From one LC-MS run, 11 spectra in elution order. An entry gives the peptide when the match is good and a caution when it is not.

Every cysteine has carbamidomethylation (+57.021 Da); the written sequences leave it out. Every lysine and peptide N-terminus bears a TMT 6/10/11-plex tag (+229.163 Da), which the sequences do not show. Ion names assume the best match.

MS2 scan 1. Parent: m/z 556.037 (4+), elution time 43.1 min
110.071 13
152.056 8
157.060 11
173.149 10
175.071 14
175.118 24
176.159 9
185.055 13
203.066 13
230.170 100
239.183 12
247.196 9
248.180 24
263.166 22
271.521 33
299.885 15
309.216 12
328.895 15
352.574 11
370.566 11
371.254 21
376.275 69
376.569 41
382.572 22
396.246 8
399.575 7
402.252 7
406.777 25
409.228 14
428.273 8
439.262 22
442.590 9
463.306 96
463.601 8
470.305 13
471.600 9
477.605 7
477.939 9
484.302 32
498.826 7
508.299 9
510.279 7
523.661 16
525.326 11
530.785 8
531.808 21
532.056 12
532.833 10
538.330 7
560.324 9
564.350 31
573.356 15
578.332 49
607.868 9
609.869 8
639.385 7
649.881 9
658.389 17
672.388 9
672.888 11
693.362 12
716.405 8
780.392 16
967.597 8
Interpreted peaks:
mz,ion
376.275,y1
463.306,y2
578.332,y3
693.362,y4
780.392,y5
409.228,b6^3+
560.324,y3-H2O
406.777,b3-H3PO4^2+
564.350,b6-H3PO4^2+
607.868,b7-H3PO4^2+
672.388,b8-H3PO4^2+
230.170,intact tag
672.888,b8-H3PO4^2+ iso1
Peptide: RKS(+79.97)LSDSESDDSK (80%) / RKSLS(+79.97)DSESDDSK (10%) / RKSLSDS(+79.97)ESDDSK (5%)
Too few site-determining ions to place the modification firmly.

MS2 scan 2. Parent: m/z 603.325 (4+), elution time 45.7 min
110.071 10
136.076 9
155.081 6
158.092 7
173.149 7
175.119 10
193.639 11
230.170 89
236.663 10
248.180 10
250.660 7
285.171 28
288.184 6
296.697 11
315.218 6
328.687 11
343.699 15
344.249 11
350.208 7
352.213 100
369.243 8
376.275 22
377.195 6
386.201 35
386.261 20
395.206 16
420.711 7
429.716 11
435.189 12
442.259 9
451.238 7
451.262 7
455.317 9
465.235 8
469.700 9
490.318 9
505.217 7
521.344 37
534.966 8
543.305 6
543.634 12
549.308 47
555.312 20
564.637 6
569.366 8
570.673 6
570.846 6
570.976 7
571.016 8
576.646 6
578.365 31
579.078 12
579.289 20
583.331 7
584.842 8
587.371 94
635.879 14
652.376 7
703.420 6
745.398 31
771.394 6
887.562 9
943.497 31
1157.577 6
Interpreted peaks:
mz,ion
376.275,y1
490.318,y2
587.371,y3
521.344,y5^2+
578.365,y6^2+
635.879,y7^2+
193.639,b1^2+
250.660,b2^2+
435.189,b5^2+
285.171,b3-H3PO4^2+
328.687,b4-H3PO4^2+
771.394,b5-H3PO4
386.201,b5-H3PO4^2+
429.716,b6-H3PO4^2+
469.700,b6-H2O^2+
465.235,b7-H3PO4^2+
505.217,b7-H2O^2+
1157.577,b9-H3PO4
579.289,b9-H3PO4^2+
230.170,intact tag
Peptide: RNS(+79.97)SDSAIDNPKPNK (95%) / RNSS(+79.97)DSAIDNPKPNK (5%)
Too few site-determining ions to place the modification firmly.

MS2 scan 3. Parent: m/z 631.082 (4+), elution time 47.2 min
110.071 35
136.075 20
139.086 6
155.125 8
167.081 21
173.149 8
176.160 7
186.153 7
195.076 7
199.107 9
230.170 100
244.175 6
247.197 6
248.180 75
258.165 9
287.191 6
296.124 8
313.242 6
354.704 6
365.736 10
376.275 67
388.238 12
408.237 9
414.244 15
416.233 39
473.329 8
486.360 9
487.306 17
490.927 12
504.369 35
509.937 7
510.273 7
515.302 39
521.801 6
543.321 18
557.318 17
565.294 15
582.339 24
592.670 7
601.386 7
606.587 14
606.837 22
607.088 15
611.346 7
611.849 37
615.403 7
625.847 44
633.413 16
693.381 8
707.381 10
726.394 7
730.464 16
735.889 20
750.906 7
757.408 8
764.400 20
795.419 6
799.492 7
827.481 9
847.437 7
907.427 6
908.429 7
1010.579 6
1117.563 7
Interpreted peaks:
mz,ion
376.275,y1
287.191,b1
416.233,b2
515.302,b3
726.394,b6
795.419,b7-H3PO4
388.238,a2
487.306,a3
606.587,p-H3PO4^4+
110.071,imm(H)
136.075,imm(Y)
230.170,intact tag
606.837,p-H3PO4^4+ iso1
607.088,p-H3PO4^4+ iso2
Peptide: GEVPGGS(+79.97)AHYGGPSPEKK (40%) / GEVPGGSAHY(+79.97)GGPSPEKK (30%) / GEVPGGSAHYGGPS(+79.97)PEKK (20%)
Too few site-determining ions to place the modification firmly.

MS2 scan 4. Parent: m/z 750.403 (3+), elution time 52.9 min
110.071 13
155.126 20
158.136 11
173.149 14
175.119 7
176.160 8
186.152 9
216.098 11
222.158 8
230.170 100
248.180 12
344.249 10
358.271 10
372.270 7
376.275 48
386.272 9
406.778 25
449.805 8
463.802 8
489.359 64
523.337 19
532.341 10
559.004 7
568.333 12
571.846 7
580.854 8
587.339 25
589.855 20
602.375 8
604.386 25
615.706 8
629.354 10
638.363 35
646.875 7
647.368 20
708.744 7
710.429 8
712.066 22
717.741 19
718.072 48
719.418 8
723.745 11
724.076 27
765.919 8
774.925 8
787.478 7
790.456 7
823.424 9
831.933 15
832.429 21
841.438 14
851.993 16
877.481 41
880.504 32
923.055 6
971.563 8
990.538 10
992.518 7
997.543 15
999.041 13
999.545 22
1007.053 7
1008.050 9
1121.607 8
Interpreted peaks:
mz,ion
376.275,y1
489.359,y2
604.386,y3
719.418,y4
790.456,y5
877.481,y6
386.272,b1
372.270,b2^2+
823.424,b10^2+
406.778,b3-H3PO4^2+
463.802,b4-H3PO4^2+
580.854,b6-H3PO4^2+
831.933,b11-H3PO4^2+
358.271,a1
717.741,p-H3PO4^3+
230.170,intact tag
832.429,b11-H3PO4^2+ iso1
Peptide: RKS(+79.97)NFSNSADDIK (90%) / RKSNFSNS(+79.97)ADDIK (10%)
Too few site-determining ions to place the modification firmly.

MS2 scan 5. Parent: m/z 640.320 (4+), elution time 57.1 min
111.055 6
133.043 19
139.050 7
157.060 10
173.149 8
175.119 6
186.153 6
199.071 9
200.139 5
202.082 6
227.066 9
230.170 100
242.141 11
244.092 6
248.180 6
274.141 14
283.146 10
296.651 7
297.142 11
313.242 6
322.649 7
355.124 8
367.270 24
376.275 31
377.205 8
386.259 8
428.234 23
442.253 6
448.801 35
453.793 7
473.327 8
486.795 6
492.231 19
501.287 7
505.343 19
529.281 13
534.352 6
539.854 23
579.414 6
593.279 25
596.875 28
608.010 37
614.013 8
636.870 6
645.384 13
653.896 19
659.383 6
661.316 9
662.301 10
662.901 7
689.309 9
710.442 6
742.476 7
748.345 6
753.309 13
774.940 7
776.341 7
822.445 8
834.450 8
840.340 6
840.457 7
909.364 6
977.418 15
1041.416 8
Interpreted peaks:
mz,ion
376.275,y1
367.270,y2^2+
448.801,y3^2+
505.343,y4^2+
377.205,b1
492.231,b2
593.279,b3
753.309,b4
840.340,b5
1041.416,b7
539.854,y5-H3PO4^2+
596.875,y6-H3PO4^2+
653.896,y7-H3PO4^2+
710.442,y8-H3PO4^2+
428.234,b2-CH4SO
529.281,b3-CH4SO
689.309,b4-CH4SO
776.341,b5-CH4SO
909.364,b6-H2O
977.418,b7-CH4SO
133.043,imm(C(cam))
230.170,intact tag
Peptide: M(+15.99)DTCSSNLNNS(+79.97)IYKK (99%)

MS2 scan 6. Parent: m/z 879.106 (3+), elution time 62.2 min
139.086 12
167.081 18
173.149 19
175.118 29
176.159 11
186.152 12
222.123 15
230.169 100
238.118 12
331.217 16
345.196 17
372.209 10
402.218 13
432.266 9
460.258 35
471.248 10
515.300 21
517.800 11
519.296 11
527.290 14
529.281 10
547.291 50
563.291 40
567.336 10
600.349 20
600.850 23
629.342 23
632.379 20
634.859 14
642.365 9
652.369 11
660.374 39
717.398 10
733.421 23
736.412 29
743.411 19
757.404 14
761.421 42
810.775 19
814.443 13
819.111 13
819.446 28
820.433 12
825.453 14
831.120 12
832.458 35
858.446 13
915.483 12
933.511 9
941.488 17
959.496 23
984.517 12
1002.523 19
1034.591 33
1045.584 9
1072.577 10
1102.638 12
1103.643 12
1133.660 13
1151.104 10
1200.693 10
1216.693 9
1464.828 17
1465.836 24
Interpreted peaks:
mz,ion
175.118,y1
563.291,y5
1034.591,y8
517.800,y8^2+
1133.660,y9
567.336,y9^2+
331.217,b1
460.258,b2
547.291,b3
660.374,b4
761.421,b5
832.458,b6
933.511,b7
1216.693,y10-CH4SO
529.281,b3-H2O
642.365,b4-H2O
743.411,b5-H2O
814.443,b6-H2O
1002.523,b8-H3PO4
432.266,a2
519.296,a3
632.379,a4
230.169,intact tag
Peptide: TESITATS(+79.97)PASM(+15.99)VGGKPGSFR (75%) / TESITATSPAS(+79.97)M(+15.99)VGGKPGSFR (15%)
Too few site-determining ions to place the modification firmly.

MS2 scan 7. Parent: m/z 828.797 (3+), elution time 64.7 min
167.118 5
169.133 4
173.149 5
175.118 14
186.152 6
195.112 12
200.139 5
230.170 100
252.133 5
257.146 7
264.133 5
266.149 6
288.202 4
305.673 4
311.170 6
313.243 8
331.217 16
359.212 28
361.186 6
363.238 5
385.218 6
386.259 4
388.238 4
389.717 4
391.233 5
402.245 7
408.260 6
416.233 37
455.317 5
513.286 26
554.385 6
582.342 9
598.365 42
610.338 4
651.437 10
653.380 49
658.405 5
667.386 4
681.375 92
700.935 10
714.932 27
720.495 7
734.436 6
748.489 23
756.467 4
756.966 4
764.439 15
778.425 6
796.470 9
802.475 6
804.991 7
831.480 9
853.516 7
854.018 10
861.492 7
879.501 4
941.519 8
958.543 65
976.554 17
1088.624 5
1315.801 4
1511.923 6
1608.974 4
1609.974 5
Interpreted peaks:
mz,ion
175.118,y1
288.202,y2
402.245,y3
598.365,y5
359.212,b1
416.233,b2
513.286,b3
610.338,b4
681.375,b5
778.425,b6
714.932,b10^2+
385.218,y3-NH3
667.386,y6-H3PO4
764.439,y7-H3PO4
861.492,y8-H3PO4
958.543,y9-H3PO4
1315.801,y10-H3PO4
658.405,y10-H3PO4^2+
1511.923,y12-H3PO4
756.467,y12-H3PO4^2+
1608.974,y13-H3PO4
804.991,y13-H3PO4^2+
853.516,y14-H3PO4^2+
331.217,a1
388.238,a2
582.342,a4
653.380,a5
167.118,PP-CO internal
195.112,PP internal
252.133,GPP internal
266.149,PPA internal
311.170,PVN internal
391.233,PPPV internal
455.317,KP internal
554.385,PVK internal
651.437,PPVK internal
748.489,PPPVK internal
230.170,intact tag
756.966,y12-H3PO4^2+ iso1
854.018,y14-H3PO4^2+ iso1
1609.974,y13-H3PO4 iso1
Peptide: EGPPAPPPVKPPPS(+79.97)PVNIR (99%)

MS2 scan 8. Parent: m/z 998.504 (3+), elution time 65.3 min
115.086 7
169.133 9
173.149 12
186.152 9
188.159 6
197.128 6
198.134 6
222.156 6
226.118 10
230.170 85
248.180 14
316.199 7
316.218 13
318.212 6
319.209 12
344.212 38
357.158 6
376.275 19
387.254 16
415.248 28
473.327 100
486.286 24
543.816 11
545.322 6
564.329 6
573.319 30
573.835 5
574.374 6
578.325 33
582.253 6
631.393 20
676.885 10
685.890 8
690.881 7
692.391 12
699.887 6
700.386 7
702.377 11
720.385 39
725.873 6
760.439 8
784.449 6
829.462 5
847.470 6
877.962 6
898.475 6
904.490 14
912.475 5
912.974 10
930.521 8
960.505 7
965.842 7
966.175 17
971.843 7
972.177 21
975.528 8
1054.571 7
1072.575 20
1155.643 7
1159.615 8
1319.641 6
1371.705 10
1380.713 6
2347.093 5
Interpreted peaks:
mz,ion
376.275,y1
473.327,y2
574.374,y3
631.393,y4
316.199,y4^2+
760.439,y5
847.470,y6
904.490,y7
975.528,y8
1072.575,y9
1159.615,y10
1319.641,y11
344.212,b1
415.248,b2
486.286,b3
573.319,b4
720.385,b5
930.521,b7
543.816,b8^2+
829.462,y6-H2O
1054.571,y9-H2O
702.377,b5-H2O
1155.643,b9-H3PO4
578.325,b9-H3PO4^2+
690.881,b11-H3PO4^2+
912.475,b15-H3PO4^2+
316.218,a1
387.254,a2
545.322,a4
692.391,a5
965.842,p-H3PO4^3+
169.133,PV-CO internal
197.128,PV internal
226.118,PQ internal
357.158,PVC internal
230.170,intact tag
912.974,b15-H3PO4^2+ iso1
966.175,p-H3PO4^3+ iso1
Peptide: NAASFPLRS(+79.97)PQPVCSPAGSEGTPK (99%)

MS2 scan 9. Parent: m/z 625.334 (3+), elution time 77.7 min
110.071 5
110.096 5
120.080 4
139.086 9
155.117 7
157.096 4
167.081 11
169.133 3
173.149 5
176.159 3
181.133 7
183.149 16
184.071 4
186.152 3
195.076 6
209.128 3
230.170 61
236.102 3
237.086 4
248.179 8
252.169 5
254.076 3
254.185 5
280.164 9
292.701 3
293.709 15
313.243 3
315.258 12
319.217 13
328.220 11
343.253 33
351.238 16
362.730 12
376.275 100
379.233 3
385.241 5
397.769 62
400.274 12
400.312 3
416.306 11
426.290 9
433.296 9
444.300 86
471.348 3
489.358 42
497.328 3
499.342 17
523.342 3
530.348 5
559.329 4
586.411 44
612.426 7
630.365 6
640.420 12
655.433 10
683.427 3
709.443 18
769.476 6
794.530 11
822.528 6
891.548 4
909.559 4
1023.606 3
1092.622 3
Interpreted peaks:
mz,ion
376.275,y1
489.358,y2
586.411,y3
293.709,y3^2+
343.253,b1
444.300,b2
640.420,b4
471.348,y2-H2O
655.433,y4-H3PO4
328.220,y4-H3PO4^2+
769.476,y5-H3PO4
385.241,y5-H3PO4^2+
426.290,b2-H2O
523.342,b3-H2O
709.443,b5-H3PO4
822.528,b6-H3PO4
909.559,b7-H3PO4
1023.606,b8-H3PO4
315.258,a1
416.306,a2
612.426,a4
230.170,intact tag
Peptide: LTPVS(+79.97)LSNS(+79.97)PIK (85%) / LTPVSLS(+79.97)NS(+79.97)PIK (10%)
Too few site-determining ions to place the modification firmly.

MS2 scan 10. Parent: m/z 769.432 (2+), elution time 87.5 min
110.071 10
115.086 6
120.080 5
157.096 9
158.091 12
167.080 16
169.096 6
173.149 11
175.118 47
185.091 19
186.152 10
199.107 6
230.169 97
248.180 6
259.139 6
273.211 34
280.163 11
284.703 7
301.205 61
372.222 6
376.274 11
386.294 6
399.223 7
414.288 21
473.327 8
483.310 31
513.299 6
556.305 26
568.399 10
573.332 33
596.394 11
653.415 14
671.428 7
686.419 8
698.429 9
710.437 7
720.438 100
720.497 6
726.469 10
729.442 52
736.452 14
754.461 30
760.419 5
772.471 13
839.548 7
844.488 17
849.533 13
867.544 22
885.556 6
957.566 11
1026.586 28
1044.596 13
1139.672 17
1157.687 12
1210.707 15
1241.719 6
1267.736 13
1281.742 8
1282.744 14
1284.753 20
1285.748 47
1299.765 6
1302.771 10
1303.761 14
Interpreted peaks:
mz,ion
175.118,y1
573.332,y5
686.419,y6
844.488,y8
957.566,y9
301.205,b1
414.288,b2
158.091,y1-NH3
259.139,y2-NH3
372.222,y3-NH3
556.305,y5-NH3
1026.586,y10-H3PO4
1139.672,y11-H3PO4
483.310,b3-H3PO4
596.394,b4-H3PO4
653.415,b5-H3PO4
754.461,b6-H3PO4
867.544,b7-H3PO4
273.211,a1
386.294,a2
720.438,p-H3PO4^2+
760.419,p-H2O^2+
157.096,PS-CO internal
167.080,PS-H2O internal
185.091,PS internal
399.223,TIPS internal
230.169,intact tag
Peptide: ALS(+79.97)LGTIPSLTR (99%)

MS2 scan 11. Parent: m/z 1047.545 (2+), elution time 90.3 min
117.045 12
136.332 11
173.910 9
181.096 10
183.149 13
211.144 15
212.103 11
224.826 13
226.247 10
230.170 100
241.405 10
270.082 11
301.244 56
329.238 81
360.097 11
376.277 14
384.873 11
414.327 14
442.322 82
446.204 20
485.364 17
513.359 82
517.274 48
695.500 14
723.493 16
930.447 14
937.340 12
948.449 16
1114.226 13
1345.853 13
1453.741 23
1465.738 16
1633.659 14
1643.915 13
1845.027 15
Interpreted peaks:
mz,ion
517.274,y5
329.238,b1
442.322,b2
513.359,b3
723.493,b5
948.449,y9-H3PO4
301.244,a1
414.327,a2
485.364,a3
695.500,a5
183.149,PI-CO internal
211.144,PI internal
230.170,intact tag
Peptide: VLAPILPDNFST(+79.97)PTGSR (75%) / VLAPILPDNFS(+79.97)TPTGSR (15%)
Too few site-determining ions to place the modification firmly.

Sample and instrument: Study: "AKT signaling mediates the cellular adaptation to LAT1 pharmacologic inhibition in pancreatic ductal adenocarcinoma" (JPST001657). Sample origin: Homo sapiens. Digestion enzyme: trypsin. Instrument: Q Exactive.